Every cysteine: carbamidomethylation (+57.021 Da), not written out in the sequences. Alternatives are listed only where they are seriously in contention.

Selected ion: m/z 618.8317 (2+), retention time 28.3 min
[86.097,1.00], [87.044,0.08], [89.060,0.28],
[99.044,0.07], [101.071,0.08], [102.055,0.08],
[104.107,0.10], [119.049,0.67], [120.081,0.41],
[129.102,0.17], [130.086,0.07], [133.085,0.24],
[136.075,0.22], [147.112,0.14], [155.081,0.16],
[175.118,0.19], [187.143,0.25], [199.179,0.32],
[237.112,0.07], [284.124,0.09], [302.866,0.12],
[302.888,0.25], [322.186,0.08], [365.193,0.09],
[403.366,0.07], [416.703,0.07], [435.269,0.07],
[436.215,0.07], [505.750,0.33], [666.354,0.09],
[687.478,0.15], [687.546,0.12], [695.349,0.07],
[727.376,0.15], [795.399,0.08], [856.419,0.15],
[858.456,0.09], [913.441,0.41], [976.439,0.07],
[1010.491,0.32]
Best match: LIPGQ(deam)EYIFR - 0.99
Modified residues: deamidation on Q5 | Molecular formula: C59H89N13O16 | Mass error: -5.0 ppm | Intensity explained: 53% | Backbone bonds with an ion: 7 of 9 | Protein match: Titin (Ttn, A2ASS6) | Location: 20845-20854 | Neutral mass: 1235.649 Da | Order taken from the database: E6-Y7
Peak assignments:
86.097 immonium L/I
102.055 immonium E
120.081 immonium F
136.075 immonium Y
155.081 internal PG
175.118 y1
199.179 a2
284.124 internal PGQ(deam)
322.186 y2
435.269 y3
505.750 y8^2
727.376 y5
856.419 y6
913.441 y7
1010.491 y8

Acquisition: The sample was taken from Mus musculus. The sample: genotype: wild type; treatment: anti-MCCA antibody pull-down. The digesting enzyme was trypsin. Fragmentation by HCD; spectra measured on Q Exactive.